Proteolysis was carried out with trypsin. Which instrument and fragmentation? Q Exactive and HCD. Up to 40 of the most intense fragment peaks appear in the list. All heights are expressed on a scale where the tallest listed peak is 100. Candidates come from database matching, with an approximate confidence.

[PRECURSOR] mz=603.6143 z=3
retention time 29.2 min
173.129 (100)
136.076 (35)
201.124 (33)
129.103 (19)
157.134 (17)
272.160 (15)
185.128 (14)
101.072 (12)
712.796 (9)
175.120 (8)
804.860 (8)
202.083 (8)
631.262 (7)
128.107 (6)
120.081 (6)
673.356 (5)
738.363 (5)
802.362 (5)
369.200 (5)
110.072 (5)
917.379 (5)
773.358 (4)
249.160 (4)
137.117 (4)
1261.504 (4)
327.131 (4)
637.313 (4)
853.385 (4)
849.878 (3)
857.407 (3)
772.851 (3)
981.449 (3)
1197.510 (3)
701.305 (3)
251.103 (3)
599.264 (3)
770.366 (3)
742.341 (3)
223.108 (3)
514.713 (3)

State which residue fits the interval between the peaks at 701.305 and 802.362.
For a gap of 101.057, the match is threonine (T), with residue mass 101.048.

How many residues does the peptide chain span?
Peptide length = 15 residues.

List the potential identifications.
TVAIYSEQDTGQM[+15.9949]H[+57.0215]R (confidence 0.90)

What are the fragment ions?
y1: 175.120
y2: 369.200
y5: 701.305
y6: 802.362
y7: 917.379
y10: 1261.504
y10++: 631.262
y11++: 712.796
y13++: 804.860
b2: 201.124
b3: 272.160
y5-CH4SO: 637.313
y6-CH4SO: 738.363
y7-CH4SO: 853.385
y8-CH4SO: 981.449
y8-NH3++: 514.713
y10-CH4SO++: 599.264
a2: 173.129
internal AI-CO: 157.134
internal AI: 185.128
internal YS-CO: 223.108
internal YS: 251.103
imm Q: 101.072
imm H: 110.072
imm Y: 136.076

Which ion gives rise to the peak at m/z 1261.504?
m/z 1261.504, ion y10, the last 10 residues (SEQDTGQMHR), charge 1+.

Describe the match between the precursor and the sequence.
Since the calculated m/z is 603.6126, the error works out to +2.8 ppm.

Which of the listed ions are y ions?
y1, y2, y5, y6, y7, y10, y11 and y13.